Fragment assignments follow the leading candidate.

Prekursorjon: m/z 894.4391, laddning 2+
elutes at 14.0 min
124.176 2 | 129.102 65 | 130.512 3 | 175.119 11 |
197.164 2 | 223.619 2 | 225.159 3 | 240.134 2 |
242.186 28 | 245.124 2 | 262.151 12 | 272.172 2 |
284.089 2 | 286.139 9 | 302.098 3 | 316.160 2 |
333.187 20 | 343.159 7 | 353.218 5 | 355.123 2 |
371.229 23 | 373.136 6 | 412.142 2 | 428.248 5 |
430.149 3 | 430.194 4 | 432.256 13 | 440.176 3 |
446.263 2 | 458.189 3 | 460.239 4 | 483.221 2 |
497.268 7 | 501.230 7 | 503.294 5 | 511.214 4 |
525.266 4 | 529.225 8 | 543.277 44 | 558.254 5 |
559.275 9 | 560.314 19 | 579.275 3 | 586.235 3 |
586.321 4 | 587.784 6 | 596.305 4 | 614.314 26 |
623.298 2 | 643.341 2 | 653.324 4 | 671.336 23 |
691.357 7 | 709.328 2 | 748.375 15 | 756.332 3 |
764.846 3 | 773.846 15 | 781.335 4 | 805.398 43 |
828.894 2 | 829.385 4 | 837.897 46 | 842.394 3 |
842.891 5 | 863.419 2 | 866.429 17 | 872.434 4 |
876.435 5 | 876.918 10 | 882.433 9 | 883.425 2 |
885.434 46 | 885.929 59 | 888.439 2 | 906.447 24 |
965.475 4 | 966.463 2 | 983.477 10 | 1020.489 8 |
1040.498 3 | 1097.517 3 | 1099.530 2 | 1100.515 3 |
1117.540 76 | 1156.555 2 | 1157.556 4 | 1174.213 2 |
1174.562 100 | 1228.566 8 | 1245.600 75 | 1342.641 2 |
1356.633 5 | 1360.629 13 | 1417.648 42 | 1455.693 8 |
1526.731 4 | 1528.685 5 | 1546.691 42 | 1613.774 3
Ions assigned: 1174.56 -> y13, 1117.54 -> y12, 1245.60 -> y14, 885.93 -> precursor-NH3²⁺, 885.43 -> precursor-H2O²⁺, 837.90 -> y18²⁺, 543.28 -> b5, 805.40 -> y9, 1417.65 -> y16, 1546.69 -> y17, 242.19 -> b2, 614.31 -> b6, 906.45 -> y10, 671.34 -> b7, 371.23 -> b3, 333.19 -> y3, 560.31 -> y6, 773.85 -> y17²⁺, 748.38 -> y8, 1360.63 -> y15, 432.26 -> y4, 262.15 -> y2, 175.12 -> y1, 983.48 -> b10, 882.43 -> b9, 559.28 -> y12²⁺, 1455.69 -> b16, 1020.49 -> y11, 1228.57 -> b13, 691.36 -> y7, 373.14 -> int(EGDA), 587.78 -> y13²⁺, 428.25 -> b4, 1528.69 -> y17-H2O, 353.22 -> b3-H2O, 503.29 -> y5, 1356.63 -> b15, 965.48 -> b10-H2O, 525.27 -> b5-H2O, 829.39 -> y18-NH3²⁺, 653.32 -> b7-H2O, 1526.73 -> b17, 430.19 -> int(KEGD), 596.31 -> b6-H2O, 586.32 -> a6, 764.85 -> y17-H2O²⁺, 1040.50 -> b11, 1097.52 -> b12, 579.28 -> y13-NH3²⁺, 302.10 -> int(EGD), 1100.52 -> y12-NH3, 225.16 -> b2-NH3, 623.30 -> y14²⁺, 709.33 -> y16²⁺, 828.89 -> y18-H2O²⁺, 1099.53 -> y12-H2O, 284.09 -> int(EGD-H2O), 643.34 -> a7, 888.44 -> y10-H2O, 1156.56 -> y13-H2O, 245.12 -> y2-NH3, 316.16 -> y3-NH3
Putative peptide: LKEGDAGPNTGGMGAVASR [very high, 99%]
Elemental formula: C72H122N24O27S; Calculated mass: 1786.8632 Da; Bond coverage: 18 of 18; Source protein: Phosphoribosylamine--glycine ligase (purD, B2UN65); Position in protein: 213-231; Residues the ladder does not order: none

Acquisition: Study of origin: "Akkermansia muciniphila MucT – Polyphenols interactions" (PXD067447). The specimen is from Akkermansia muciniphila ATCC BAA-835. The sample: strain: MucT (ATCC BAA-835); material: cells; medium: basal medium; treatment: vehicle control; time: 21 h. Enzyme used for proteolysis: trypsin. Instrument and fragmentation method: Orbitrap Exploris 480, HCD.